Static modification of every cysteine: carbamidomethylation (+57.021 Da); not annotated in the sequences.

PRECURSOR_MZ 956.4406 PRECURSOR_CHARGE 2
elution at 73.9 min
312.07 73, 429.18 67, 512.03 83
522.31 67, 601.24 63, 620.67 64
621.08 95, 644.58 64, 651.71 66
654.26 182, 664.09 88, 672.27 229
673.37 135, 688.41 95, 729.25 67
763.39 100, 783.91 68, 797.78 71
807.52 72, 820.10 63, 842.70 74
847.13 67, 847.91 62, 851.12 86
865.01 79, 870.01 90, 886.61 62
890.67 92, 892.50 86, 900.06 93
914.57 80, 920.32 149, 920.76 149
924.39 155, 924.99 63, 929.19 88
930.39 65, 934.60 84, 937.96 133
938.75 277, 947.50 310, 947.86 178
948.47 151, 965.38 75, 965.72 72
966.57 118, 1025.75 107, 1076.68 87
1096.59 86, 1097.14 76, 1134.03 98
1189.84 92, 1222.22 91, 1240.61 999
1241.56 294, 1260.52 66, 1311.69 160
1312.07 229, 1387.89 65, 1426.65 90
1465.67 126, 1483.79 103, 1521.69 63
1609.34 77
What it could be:
  EIDQDAPPVGQWESQGR - fairly confident, 90%
Modified residues: none
Molecular formula: C81H122N24O30
Intensity explained: 32%
Organism: Prymnesium parvum
Neutral mass: 1910.867 Da
Labelled peaks: y4-18 = 429.18, b5 = 601.24, y11^2+ = 621.08, b6-18 = 654.26, b6 = 672.27, y7 = 890.67, b9 = 965.38, y11 = 1240.61, y11 isotope = 1241.56, y12 = 1311.69, y13 = 1426.65, b13 = 1465.67

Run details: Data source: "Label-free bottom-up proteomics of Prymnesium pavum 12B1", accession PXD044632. The biological material was derived from Prymnesium parvum. Sample details: strain: 12B1; material: lyophilized cell pellet; extract: tryptic peptides (urea/SDS lysate). Cleaved with trypsin. Instrument and fragmentation method: Orbitrap Fusion, CID. Low-resolution MS/MS; allow 0.5 m/z on fragment masses.